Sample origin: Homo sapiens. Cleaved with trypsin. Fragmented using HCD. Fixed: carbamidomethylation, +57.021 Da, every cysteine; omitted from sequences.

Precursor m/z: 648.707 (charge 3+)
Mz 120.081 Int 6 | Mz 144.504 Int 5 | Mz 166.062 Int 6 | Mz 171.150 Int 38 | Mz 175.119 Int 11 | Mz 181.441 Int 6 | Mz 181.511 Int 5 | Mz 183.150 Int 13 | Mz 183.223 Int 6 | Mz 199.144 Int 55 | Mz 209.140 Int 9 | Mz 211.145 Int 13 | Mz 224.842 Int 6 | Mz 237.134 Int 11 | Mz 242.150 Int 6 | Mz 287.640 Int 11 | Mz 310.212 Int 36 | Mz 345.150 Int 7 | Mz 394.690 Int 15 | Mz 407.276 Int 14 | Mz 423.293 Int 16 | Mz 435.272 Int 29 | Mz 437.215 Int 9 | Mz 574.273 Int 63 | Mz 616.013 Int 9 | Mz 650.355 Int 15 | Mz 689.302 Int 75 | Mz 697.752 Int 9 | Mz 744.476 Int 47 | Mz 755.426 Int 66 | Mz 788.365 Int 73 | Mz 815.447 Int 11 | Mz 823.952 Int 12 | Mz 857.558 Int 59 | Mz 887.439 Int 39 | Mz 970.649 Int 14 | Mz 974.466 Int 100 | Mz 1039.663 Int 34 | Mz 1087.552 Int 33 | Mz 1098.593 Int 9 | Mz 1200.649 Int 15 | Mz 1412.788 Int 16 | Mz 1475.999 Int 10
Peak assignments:
mz,ion
175.119,y1 +R
437.215,y3 +FN[Deamidated]
574.273,y4 +H
287.640,y4++
689.302,y5 +D
345.150,y5++
788.365,y6 +V
394.690,y6++
887.439,y7 +V
974.466,y8 +S
1087.552,y9 +L
1200.649,y10 +L
650.355,y11++ +V
1412.788,y12 +L
755.426,y13++ +P
823.952,y14++ +H
199.144,b2 +VV
435.272,b4 +VH
744.476,b7 +PLV
857.558,b8 +L
970.649,b9 +L
815.447,y14-NH3++
1039.663,b10-H2O
171.150,a2
407.276,a4
183.150,internal PL-CO
209.140,internal VH-CO
211.145,internal PL
237.134,internal VH
310.212,internal PLV
423.293,internal PLVL
120.081,imm F
Putative peptide: VVVHPLVLLSVVDHFN[Deamidated]R 0.99
Modifications: deamidation on N16 | Share of listed intensity explained: 93% | Protein: 26S proteasome non-ATPase regulatory subunit 7 (PSMD7, P51665) | Taxon: Homo sapiens | Measured neutral mass: 1943.099 Da | Stretches of unproven order: F15-N16